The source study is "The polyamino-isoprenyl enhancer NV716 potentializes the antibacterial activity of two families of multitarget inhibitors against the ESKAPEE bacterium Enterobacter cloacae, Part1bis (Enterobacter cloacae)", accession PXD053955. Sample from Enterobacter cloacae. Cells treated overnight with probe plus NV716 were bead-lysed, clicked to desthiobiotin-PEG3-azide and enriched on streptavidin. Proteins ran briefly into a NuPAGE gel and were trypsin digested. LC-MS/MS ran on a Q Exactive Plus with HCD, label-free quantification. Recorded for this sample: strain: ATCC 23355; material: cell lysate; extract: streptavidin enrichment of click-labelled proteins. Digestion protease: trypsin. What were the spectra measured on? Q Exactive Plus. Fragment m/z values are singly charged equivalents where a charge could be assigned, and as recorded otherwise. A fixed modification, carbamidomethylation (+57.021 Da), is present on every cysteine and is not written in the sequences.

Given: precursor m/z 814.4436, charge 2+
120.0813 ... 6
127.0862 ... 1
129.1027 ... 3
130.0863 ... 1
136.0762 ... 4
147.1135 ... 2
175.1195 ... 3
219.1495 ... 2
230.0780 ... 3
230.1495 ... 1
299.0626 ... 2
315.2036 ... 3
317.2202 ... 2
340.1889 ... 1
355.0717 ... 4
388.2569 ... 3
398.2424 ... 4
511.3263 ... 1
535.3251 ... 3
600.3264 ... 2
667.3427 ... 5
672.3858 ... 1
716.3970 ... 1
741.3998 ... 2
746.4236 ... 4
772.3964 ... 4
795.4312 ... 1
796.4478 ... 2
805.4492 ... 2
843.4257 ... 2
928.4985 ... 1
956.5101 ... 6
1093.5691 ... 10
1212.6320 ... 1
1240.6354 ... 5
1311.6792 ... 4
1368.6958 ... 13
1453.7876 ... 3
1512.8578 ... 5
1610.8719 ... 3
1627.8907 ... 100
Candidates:
* DREIETVIHFAGLK [99%]
Modifications: none
Calculated mass: 1626.8730 Da
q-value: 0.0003
Protein match: UDP-glucose 4-epimerase (galE, A0A7H8UJB7)
Species: Enterobacter cloacae
Measured neutral mass: 1626.873 Da
Fragment assignments: y1 (147.1135), y3 (317.2202), y4 (388.2569), y5 (535.3251), y6 (672.3858), y13 (1512.8578), b7 (843.4257), b8 (956.5101), b9 (1093.5691), b10 (1240.6354), b11 (1311.6792), b12 (1368.6958), b13²⁺ (741.3998), y1-H2O (129.1027), y1-NH3 (130.0863), precursor-H2O²⁺ (805.4492), precursor (1627.8907), F immonium (120.0813)